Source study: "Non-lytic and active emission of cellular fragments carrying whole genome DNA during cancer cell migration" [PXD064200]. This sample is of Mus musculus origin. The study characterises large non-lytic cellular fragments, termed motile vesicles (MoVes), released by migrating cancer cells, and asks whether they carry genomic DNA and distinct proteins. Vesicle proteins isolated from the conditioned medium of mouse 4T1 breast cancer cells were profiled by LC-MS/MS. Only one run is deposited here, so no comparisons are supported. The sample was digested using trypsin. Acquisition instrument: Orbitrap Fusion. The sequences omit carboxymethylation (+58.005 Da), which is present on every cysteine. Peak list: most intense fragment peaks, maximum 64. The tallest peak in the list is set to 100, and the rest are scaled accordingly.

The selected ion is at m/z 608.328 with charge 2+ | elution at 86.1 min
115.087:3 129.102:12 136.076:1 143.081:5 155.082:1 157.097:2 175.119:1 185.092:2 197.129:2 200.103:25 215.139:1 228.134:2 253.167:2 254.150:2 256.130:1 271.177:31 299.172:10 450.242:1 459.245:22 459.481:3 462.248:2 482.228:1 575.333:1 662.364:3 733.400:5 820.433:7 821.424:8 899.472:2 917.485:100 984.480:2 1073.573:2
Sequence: AAGVPSASITWR, probability 99%
Elemental formula: C54H86N16O16 | Calculated mass: 1214.6408 Da | Share of listed intensity explained: 93% | Protein: Basement membrane-specific heparan sulfate proteoglycan core protein (Hspg2, Q05793) | Location: 1978-1989 | Organism: Mus musculus
Peak assignments: a2 (115.087); int GV-CO (129.102); b2 (143.081); int GV (157.097); y1 (175.119); int PS (185.092); int VP (197.129); b3 (200.103); int IT (215.139); int AGV (228.134); int GVP (254.150); int PSA (256.130); a4 (271.177); b4 (299.172); y8-H2O²⁺ (450.242); y8²⁺ (459.245); y3 (462.248); y4 (575.333); y5 (662.364); y6 (733.400); y7 (820.433); y8-H2O (899.472); y8 (917.485); y10 (1073.573)